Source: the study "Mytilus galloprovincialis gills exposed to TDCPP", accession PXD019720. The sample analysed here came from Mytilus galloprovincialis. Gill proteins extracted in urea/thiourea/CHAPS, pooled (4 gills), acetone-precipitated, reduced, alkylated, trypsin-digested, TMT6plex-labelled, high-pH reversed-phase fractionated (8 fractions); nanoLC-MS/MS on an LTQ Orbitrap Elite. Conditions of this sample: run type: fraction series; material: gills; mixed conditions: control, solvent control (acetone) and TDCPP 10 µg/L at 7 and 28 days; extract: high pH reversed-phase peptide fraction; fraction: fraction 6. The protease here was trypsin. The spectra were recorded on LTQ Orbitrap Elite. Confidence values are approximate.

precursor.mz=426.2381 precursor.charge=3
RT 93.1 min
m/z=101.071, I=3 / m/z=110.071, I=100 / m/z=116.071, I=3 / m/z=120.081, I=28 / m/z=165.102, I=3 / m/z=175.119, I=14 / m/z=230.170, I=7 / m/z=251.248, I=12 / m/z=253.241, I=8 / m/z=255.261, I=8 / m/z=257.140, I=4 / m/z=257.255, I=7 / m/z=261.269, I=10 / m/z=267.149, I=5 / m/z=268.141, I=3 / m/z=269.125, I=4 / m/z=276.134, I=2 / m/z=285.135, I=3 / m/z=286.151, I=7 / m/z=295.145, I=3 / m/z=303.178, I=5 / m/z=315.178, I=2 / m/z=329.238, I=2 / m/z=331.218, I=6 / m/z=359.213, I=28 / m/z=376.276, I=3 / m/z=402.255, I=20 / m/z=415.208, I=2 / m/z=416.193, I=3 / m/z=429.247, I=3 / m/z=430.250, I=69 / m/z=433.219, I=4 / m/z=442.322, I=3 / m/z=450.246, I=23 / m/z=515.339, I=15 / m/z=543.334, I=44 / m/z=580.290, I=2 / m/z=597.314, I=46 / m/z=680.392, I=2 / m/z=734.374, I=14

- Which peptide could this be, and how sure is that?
  [+229.1629]-EAIHFFQR
Confidence: 0.99

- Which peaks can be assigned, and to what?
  {"Imm-Q": 101.071, "Imm-H": 110.071, "Imm-F": 120.081, "y1": 175.119, "whole tag": 230.170, "internal-HF-CO": 257.140, "internal-FF-CO": 267.149, "internal-FQ": 276.134, "internal-HF": 285.135, "y2-NH3": 286.151, "internal-FF": 295.145, "y2": 303.178, "a1": 331.218, "b1": 359.213, "a2": 402.255, "b2": 430.250, "y3-NH3": 433.219, "y3": 450.246, "a3": 515.339, "b3": 543.334, "y4-NH3": 580.290, "y4": 597.314, "b4": 680.392, "y5": 734.374}

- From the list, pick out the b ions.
  b1, b2, b3 and b4.